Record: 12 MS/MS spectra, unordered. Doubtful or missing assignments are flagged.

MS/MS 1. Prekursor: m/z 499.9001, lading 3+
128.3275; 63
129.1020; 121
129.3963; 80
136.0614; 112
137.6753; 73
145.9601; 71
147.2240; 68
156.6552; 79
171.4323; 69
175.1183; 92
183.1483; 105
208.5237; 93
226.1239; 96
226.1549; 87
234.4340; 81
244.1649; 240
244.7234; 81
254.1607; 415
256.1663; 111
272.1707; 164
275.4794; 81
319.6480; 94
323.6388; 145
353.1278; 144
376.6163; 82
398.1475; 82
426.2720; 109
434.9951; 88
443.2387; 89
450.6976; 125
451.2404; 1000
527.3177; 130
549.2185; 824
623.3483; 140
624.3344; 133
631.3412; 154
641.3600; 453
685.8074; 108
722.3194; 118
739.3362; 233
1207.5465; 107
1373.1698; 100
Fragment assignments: 244.1649 -> y2 +PK, 739.3362 -> y6, 254.1607 -> b2 +RP, 549.2185 -> b4 +S(+79.97)Q, 323.6388 -> b5 2+ +P, 129.1020 -> y1-H2O, 226.1549 -> y2-H2O, 426.2720 -> y4-H3PO4, 527.3177 -> y5-H3PO4, 641.3600 -> y6-H3PO4, 451.2404 -> b4-H3PO4, 226.1239 -> b4-H3PO4 2+
First choice: RPS(+79.97)QPLNTLS(+79.97)PK [confident, 98%]
Formula: C58H102N18O24P2
Theoretical neutral mass: 1496.6790 Da

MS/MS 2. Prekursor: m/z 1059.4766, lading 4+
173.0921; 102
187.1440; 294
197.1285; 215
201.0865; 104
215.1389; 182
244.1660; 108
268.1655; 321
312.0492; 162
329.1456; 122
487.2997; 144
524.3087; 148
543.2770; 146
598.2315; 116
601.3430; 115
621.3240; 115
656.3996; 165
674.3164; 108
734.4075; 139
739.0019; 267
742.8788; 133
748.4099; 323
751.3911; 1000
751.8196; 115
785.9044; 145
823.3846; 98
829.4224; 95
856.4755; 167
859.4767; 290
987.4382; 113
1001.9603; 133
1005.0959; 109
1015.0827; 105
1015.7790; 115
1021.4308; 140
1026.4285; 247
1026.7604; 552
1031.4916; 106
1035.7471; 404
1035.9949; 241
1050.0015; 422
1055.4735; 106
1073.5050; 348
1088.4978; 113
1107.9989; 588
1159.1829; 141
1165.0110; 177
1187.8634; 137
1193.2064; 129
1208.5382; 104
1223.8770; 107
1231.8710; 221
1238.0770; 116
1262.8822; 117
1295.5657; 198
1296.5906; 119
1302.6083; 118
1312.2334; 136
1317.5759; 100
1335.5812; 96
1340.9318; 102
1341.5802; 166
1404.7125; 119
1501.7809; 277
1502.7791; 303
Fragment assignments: no ion series assigned
First choice: unassigned

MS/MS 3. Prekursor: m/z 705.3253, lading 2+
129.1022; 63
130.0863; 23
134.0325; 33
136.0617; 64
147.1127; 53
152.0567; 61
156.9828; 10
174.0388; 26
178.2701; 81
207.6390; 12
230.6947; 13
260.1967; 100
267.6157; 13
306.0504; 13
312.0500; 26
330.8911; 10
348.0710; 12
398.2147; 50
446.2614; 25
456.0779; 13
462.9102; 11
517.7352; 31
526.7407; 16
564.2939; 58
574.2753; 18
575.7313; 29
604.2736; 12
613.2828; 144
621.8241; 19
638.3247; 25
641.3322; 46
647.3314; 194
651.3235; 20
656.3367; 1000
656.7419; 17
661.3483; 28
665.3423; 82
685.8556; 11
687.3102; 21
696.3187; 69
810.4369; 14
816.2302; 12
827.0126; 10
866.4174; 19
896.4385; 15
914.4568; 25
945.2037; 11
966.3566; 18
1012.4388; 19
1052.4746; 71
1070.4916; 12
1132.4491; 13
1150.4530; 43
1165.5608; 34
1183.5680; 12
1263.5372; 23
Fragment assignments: 147.1127 -> y1 +K, 260.1967 -> y2 +I, 446.2614 -> y4 +GE, 661.3483 -> y6 +SQ, 1012.4388 -> y9 +PSS(+79.97), 613.2828 -> y11 2+ +GR, 398.2147 -> b4, 1150.4530 -> b11, 575.7313 -> b11 2+, 1263.5372 -> b12 +I, 129.1022 -> y1-H2O, 130.0863 -> y1-NH3, 914.4568 -> y9-H3PO4, 604.2736 -> y11-H2O 2+, 564.2939 -> b6-H2O, 651.3235 -> b7-H3PO4, 866.4174 -> b9-H3PO4, 1052.4746 -> b11-H3PO4, 1132.4491 -> b11-H2O, 526.7407 -> b11-H3PO4 2+, 1165.5608 -> b12-H3PO4, 656.3367 -> parent-H3PO4 2+, 696.3187 -> parent-H2O 2+
First choice: SPGRPSS(+79.97)SQGEIK [tentative, 50%] or SPGRPS(+79.97)SSQGEIK [tentative, 40%]
These differ only in where the modification sits.

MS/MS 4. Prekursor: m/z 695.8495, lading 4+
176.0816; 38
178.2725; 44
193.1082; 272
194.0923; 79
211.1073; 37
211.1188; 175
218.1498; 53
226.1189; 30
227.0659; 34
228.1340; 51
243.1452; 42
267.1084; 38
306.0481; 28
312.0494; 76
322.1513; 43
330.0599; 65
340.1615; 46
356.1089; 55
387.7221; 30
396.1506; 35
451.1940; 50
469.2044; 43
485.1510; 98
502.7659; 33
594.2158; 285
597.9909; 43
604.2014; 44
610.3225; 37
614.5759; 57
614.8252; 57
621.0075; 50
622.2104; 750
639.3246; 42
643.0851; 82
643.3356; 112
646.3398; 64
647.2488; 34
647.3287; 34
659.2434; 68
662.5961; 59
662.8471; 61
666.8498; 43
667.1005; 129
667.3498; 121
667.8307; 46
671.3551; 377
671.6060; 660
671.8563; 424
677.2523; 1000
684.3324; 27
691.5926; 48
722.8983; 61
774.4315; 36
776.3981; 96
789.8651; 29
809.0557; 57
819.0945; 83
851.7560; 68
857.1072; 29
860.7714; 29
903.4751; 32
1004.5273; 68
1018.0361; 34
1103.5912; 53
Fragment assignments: 218.1498 -> y2 +AK, 646.3398 -> y6, 774.4315 -> y7 +K, 387.7221 -> y7 2+, 903.4751 -> y8 +E, 1004.5273 -> y9 +T, 502.7659 -> y9 2+, 1103.5912 -> y10 +V, 722.8983 -> y13 2+ +ELV, 809.0557 -> y21 3+, 851.7560 -> y22 3+ +K, 228.1340 -> b2 +IN, 789.8651 -> b13 2+, 1018.0361 -> y19-H3PO4 2+, 211.1073 -> b2-NH3, 684.3324 -> b12-H3PO4 2+, 671.3551 -> parent-H3PO4 4+, 691.5926 -> parent-NH3 4+, 671.6060 -> parent-H3PO4 4+ isotope, 671.8563 -> parent-H3PO4 4+ 2nd isotope
First choice: INKYESS(+79.97)PSHIELVVTEKEEAVAK [leaning, 65%] or INKYES(+79.97)SPSHIELVVTEKEEAVAK [doubtful, 15%] or INKYESSPS(+79.97)HIELVVTEKEEAVAK [doubtful, 15%]
These differ only in where the modification sits.

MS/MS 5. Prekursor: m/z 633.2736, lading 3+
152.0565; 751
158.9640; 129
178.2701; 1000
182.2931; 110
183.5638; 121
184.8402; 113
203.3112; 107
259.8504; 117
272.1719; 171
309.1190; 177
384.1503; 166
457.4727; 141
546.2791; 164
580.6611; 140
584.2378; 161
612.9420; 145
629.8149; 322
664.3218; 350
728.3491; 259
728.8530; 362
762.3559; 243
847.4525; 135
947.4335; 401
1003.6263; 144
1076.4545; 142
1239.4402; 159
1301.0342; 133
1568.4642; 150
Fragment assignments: no ion series assigned
First choice: no reliable match

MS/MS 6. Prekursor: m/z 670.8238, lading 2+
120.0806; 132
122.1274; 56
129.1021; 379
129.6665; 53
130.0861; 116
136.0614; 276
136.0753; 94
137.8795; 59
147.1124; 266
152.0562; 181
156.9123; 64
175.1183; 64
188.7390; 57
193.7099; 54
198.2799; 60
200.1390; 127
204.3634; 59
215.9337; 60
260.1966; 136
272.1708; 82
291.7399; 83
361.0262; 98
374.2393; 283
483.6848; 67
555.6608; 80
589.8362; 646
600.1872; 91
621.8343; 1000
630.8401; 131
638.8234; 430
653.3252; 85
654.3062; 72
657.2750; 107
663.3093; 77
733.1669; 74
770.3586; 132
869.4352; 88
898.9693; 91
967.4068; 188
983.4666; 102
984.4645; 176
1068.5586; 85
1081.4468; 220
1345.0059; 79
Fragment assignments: no ion series assigned
First choice: unidentified

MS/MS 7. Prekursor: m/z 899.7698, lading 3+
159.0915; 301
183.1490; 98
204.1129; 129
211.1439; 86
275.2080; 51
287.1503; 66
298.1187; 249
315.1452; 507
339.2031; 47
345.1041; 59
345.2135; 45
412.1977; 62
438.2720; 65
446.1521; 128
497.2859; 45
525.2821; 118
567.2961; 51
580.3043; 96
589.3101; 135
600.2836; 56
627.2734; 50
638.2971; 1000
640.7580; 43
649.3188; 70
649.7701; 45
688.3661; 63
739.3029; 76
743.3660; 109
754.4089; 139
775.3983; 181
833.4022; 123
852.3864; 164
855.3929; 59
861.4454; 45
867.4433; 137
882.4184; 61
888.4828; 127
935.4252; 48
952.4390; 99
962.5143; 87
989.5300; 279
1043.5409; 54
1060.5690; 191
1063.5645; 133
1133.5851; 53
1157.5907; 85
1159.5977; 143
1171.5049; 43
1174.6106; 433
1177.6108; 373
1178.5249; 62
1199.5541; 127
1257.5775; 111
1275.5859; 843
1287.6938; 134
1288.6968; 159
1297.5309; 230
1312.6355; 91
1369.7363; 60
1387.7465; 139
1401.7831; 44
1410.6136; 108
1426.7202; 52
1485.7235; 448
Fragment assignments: 275.2080 -> y2 +KK, 438.2720 -> y3 +Y, 688.3661 -> y5 +SY, 775.3983 -> y6 +S, 888.4828 -> y7 +L, 989.5300 -> y8 +T, 1060.5690 -> y9 +A, 1174.6106 -> y10 +N, 1287.6938 -> y11 +L, 739.3029 -> b6, 852.3864 -> b7 +I, 1297.5309 -> b11, 1410.6136 -> b12 +L, 1043.5409 -> y9-NH3, 1157.5907 -> y10-NH3, 211.1439 -> b2-NH3, 754.4089 -> b7-H3PO4, 935.4252 -> b8-H2O, 1199.5541 -> b11-H3PO4, 600.2836 -> b11-H3PO4 2+, 640.7580 -> b11-NH3 2+, 1312.6355 -> b12-H3PO4, 345.1041 -> int NDD, 446.1521 -> int TNDD, 1288.6968 -> y11 isotope
First choice: KVS(+79.97)ETNITNDDLLNATLSSYYKK [leaning, 70%] or KVSET(+79.97)NITNDDLLNATLSSYYKK [doubtful, 25%]
These differ only in where the modification sits.

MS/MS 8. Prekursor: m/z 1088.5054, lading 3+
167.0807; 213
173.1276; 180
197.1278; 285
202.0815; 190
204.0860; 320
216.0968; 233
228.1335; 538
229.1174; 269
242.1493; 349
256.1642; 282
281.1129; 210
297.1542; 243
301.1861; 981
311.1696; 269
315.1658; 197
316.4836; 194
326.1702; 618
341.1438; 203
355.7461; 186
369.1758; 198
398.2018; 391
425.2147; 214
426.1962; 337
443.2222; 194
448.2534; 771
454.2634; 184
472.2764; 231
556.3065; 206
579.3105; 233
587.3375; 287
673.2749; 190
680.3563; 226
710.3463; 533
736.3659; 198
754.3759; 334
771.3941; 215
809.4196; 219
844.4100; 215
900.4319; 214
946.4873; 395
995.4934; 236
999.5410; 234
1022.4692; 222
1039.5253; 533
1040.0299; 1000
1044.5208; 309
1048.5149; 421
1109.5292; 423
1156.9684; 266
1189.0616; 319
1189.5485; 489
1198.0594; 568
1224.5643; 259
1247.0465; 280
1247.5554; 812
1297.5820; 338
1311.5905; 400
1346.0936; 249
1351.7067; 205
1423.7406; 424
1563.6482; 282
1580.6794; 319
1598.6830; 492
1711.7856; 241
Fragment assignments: 301.1861 -> y3 +PGK, 448.2534 -> y4 +F, 710.3463 -> y6 +FD, 809.4196 -> y7 +V, 946.4873 -> y8 +H, 1109.5292 -> y9 +Y, 1224.5643 -> y10 +D, 1311.5905 -> y11 +S, 1247.0465 -> y22 2+, 1297.5820 -> y23 2+ +T, 242.1493 -> b3 +GAL, 443.2222 -> b5 +NS, 556.3065 -> b6 +L, 771.3941 -> b8 +NT, 1598.6830 -> y14-H3PO4, 1711.7856 -> y15-H3PO4, 1198.0594 -> y22-H3PO4 2+, 1346.0936 -> y24-NH3 2+, 425.2147 -> b5-H2O, 426.1962 -> b5-NH3, 754.3759 -> b8-NH3, 297.1542 -> int LNS-H2O, 315.1658 -> int LNS, 326.1702 -> int PDI, 1247.5554 -> y22 2+ isotope
First choice: GALNSLNTPDIASLSISS(+79.97)MSDYHVFDFPGK [tentative, 60%] or GALNSLNTPDIASLSIS(+79.97)SMSDYHVFDFPGK [doubtful, 30%]
These differ only in where the modification sits.

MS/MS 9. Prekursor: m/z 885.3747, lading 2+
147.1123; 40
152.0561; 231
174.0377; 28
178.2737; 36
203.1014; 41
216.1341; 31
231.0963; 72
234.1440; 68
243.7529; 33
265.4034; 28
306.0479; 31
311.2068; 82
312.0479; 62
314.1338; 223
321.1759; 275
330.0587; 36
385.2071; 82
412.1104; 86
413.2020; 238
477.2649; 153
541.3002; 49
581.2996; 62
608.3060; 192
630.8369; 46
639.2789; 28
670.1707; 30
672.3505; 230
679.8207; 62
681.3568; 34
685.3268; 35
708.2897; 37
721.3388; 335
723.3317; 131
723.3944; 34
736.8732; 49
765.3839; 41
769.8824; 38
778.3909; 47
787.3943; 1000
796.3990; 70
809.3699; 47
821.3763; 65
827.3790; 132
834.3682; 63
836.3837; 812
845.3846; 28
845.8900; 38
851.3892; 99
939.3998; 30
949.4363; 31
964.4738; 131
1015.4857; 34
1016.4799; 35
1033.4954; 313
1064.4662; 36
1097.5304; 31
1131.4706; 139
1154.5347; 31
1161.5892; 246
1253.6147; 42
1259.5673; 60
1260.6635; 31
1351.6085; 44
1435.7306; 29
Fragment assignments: 147.1123 -> y1 +K, 234.1440 -> y2 +S, 321.1759 -> y3 +S, 477.2649 -> y5 +GV, 608.3060 -> y6 +M, 723.3317 -> y7 +D, 851.3892 -> y8 +Q, 964.4738 -> y9 +L, 1131.4706 -> y10 +S(+79.97), 1259.5673 -> y11 +K, 679.8207 -> y12 2+ +V, 231.0963 -> b2 +TE, 412.1104 -> b3 +T(+79.97), 639.2789 -> b5 +VK, 216.1341 -> y2-H2O, 834.3682 -> y8-NH3, 1033.4954 -> y10-H3PO4, 1161.5892 -> y11-H3PO4, 581.2996 -> y11-H3PO4 2+, 1260.6635 -> y12-H3PO4, 630.8369 -> y12-H3PO4 2+, 721.3388 -> y13-H3PO4 2+, 314.1338 -> b3-H3PO4, 413.2020 -> b4-H3PO4, 541.3002 -> b5-H3PO4, 708.2897 -> b6-H3PO4, 821.3763 -> b7-H3PO4, 949.4363 -> b8-H3PO4, 1064.4662 -> b9-H3PO4, 203.1014 -> a2, 836.3837 -> parent-H3PO4 2+
First choice: TET(+79.97)VKS(+79.97)LQDMGVSSK [fairly confident, 95%] or T(+79.97)ETVKS(+79.97)LQDMGVSSK [doubtful, 5%]
These differ only in where the modification sits.
Formula: C66H118N18O32P2S
Theoretical neutral mass: 1768.7355 Da

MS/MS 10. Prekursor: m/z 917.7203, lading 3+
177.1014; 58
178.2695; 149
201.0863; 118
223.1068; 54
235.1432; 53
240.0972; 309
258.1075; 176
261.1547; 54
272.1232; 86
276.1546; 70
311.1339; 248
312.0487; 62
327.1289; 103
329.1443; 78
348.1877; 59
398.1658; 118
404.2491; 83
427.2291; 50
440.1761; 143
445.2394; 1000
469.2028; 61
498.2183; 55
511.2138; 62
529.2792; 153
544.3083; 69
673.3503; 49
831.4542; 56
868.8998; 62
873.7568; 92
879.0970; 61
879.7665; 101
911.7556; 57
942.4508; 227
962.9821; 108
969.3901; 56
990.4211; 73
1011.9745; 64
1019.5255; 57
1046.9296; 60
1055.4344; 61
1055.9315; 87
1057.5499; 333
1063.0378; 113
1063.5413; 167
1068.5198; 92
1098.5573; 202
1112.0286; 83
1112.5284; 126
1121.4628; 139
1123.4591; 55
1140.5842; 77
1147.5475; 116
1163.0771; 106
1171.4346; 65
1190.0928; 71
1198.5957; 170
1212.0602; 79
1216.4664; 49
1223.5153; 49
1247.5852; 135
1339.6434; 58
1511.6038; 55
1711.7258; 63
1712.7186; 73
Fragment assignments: no ion series assigned
First choice: unidentified

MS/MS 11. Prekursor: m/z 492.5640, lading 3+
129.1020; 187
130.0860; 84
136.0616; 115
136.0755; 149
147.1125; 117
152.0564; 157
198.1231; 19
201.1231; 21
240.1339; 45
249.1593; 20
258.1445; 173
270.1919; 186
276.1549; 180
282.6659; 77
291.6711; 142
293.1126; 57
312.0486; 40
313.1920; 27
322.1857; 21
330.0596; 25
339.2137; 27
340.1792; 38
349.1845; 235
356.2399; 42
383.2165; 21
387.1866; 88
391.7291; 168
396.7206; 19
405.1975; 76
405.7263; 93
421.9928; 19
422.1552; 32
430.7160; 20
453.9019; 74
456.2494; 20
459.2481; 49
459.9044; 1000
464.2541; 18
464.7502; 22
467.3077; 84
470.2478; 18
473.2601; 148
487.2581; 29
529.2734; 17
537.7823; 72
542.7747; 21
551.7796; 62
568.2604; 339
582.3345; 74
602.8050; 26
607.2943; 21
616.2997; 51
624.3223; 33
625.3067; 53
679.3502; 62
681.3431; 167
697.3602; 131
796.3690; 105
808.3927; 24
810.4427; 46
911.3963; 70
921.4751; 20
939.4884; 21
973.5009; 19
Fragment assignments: 147.1125 -> y1 +K, 276.1549 -> y2 +E, 405.1975 -> y3 +E, 568.2604 -> y4 +Y, 681.3431 -> y5 +L, 796.3690 -> y6 +D, 911.3963 -> y7 +D, 270.1919 -> b2 +RI, 129.1020 -> y1-H2O, 130.0860 -> y1-NH3, 258.1445 -> y2-H2O, 387.1866 -> y3-H2O, 339.2137 -> b3-H3PO4, 467.3077 -> b4-H3PO4, 582.3345 -> b5-H3PO4, 291.6711 -> b5-H3PO4 2+, 697.3602 -> b6-H3PO4, 349.1845 -> b6-H3PO4 2+, 810.4427 -> b7-H3PO4, 405.7263 -> b7-H3PO4 2+, 973.5009 -> b8-H3PO4, 487.2581 -> b8-H3PO4 2+, 551.7796 -> b9-H3PO4 2+, 616.2997 -> b10-H3PO4 2+, 459.9044 -> parent-H3PO4 3+, 293.1126 -> int YE, 422.1552 -> int YEE, 136.0755 -> immonium Y
First choice: RIS(+79.97)KDDLYEEK [confident, 99%]
Formula: C60H99N16O25P
Theoretical neutral mass: 1474.6705 Da

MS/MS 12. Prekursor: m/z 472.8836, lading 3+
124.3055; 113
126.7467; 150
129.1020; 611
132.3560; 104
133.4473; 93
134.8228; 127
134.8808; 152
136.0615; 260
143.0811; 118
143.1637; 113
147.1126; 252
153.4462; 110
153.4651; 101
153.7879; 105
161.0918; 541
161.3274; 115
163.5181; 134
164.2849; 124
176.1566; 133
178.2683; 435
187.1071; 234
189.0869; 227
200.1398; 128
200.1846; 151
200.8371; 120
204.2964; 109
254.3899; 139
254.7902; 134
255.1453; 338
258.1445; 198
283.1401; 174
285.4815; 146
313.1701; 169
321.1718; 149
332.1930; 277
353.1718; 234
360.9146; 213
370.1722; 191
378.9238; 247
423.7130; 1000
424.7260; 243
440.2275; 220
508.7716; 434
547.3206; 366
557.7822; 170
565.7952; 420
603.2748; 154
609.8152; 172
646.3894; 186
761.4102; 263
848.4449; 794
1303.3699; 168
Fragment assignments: 147.1126 -> y1 +K, 332.1930 -> y3 +GQ, 547.3206 -> y5 +SK, 646.3894 -> y6 +V, 761.4102 -> y7 +D, 848.4449 -> y8 +S, 424.7260 -> y8 2+, 189.0869 -> b2 +TS, 129.1020 -> y1-H2O, 258.1445 -> y2-NH3, 508.7716 -> y10-H3PO4 2+, 565.7952 -> y11-H3PO4 2+, 161.0918 -> a2, 440.2275 -> parent-H3PO4 3+
First choice: TSNS(+79.97)VSDVSKGQK [confident, 99%]
Formula: C53H94N17O26P
Theoretical neutral mass: 1415.6294 Da

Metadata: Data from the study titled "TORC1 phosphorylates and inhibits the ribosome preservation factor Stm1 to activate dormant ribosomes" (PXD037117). Species listed for the study: Saccharomyces cerevisiae and Homo sapiens. These spectra were measured on Orbitrap Fusion Lumos.